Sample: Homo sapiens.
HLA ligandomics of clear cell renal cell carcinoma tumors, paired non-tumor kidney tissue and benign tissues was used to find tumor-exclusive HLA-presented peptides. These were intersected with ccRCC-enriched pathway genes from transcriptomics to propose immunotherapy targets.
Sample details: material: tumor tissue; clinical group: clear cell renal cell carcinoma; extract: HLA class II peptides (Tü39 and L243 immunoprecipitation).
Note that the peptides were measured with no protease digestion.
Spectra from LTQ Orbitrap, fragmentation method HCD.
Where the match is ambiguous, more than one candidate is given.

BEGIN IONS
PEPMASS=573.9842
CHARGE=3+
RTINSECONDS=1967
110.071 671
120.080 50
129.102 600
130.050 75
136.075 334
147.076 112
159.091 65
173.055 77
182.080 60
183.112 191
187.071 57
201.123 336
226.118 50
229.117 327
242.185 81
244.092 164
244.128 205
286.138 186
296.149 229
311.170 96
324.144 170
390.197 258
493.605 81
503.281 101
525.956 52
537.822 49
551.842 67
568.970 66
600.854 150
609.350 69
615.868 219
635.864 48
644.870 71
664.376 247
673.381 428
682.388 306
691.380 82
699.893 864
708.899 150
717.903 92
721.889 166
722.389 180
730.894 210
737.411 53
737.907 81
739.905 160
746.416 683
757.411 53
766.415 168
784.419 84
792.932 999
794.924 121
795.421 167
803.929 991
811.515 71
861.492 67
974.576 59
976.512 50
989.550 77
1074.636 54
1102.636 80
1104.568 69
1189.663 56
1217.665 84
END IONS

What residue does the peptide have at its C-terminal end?
Glycine, i.e. G.

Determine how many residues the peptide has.
Residue count: 16.

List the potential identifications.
{"IDGAYTIRKAQLKDAG": 0.99}

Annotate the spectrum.
136.075 (immonium Y); 147.076 (y2); 173.055 (internal-DG); 187.071 (internal-DA); 201.123 (a2); 229.117 (b2); 242.185 (internal-LK); 244.092 (y3-H2O); 244.128 (internal-KD); 286.138 (b3); 390.197 (y4); 503.281 (y5); 600.854 (y11^2+); 673.381 (y12-H2O^2+); 682.388 (y12^2+); 708.899 (y13-H2O^2+); 717.903 (y13^2+); 737.411 (y14-H2O^2+); 737.907 (y14-NH3^2+); 746.416 (y14^2+); 794.924 (y15-H2O^2+); 795.421 (y15-NH3^2+); 803.929 (y15^2+); 1189.663 (a11); 1217.665 (b11)

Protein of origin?
Vascular cell adhesion protein 1 (VCAM1, P19320), residues 649 to 664.